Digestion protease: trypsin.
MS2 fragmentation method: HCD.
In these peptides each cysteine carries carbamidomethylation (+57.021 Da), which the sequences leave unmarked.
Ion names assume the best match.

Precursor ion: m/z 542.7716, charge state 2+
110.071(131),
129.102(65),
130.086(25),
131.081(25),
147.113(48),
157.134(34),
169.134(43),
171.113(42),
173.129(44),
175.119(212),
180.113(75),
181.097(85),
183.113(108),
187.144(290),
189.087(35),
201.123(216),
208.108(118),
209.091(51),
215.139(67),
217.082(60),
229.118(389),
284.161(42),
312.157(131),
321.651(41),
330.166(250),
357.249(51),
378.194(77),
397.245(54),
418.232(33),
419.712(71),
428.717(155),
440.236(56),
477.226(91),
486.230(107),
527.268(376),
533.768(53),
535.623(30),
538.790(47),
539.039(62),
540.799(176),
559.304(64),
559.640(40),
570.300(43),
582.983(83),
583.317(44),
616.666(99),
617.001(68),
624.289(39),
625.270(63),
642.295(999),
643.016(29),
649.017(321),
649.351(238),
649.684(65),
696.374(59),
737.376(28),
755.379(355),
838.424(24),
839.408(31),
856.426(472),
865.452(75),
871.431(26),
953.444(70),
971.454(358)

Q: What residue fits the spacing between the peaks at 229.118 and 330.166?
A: Delta = 101.048; match: threonine (T) (residue mass 101.048).

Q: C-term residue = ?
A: R = arginine.

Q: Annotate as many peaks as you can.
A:
* 175.119 = y1 +R
* 440.236 = y3 +QH
* 527.268 = y4 +S
* 642.295 = y5 +D
* 321.651 = y5 2+
* 755.379 = y6 +I
* 378.194 = y6 2+
* 856.426 = y7 +T
* 428.717 = y7 2+
* 971.454 = y8 +D
* 486.230 = y8 2+
* 229.118 = b2 +LD
* 330.166 = b3 +T
* 624.289 = y5-H2O
* 625.270 = y5-NH3
* 838.424 = y7-H2O
* 839.408 = y7-NH3
* 419.712 = y7-H2O 2+
* 953.444 = y8-H2O
* 477.226 = y8-H2O 2+
* 312.157 = b3-H2O
* 201.123 = a2
* 533.768 = precursor-H2O 2+
* 187.144 = int TI-CO
* 189.087 = int DT-CO
* 215.139 = int TI
* 217.082 = int DT
* 110.071 = immonium H

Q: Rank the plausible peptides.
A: LDTIDSQHR
Posterior probability: 99%

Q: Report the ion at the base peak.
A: The peak at m/z 642.295 is assigned to y5, which represents the last 5 residues (DSQHR), charge 1+.

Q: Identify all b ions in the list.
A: b2 and b3.

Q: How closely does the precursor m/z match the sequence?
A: The calculated m/z comes out at 542.7727, for an error of -2.1 ppm.

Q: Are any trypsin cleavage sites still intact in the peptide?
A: Count: 0.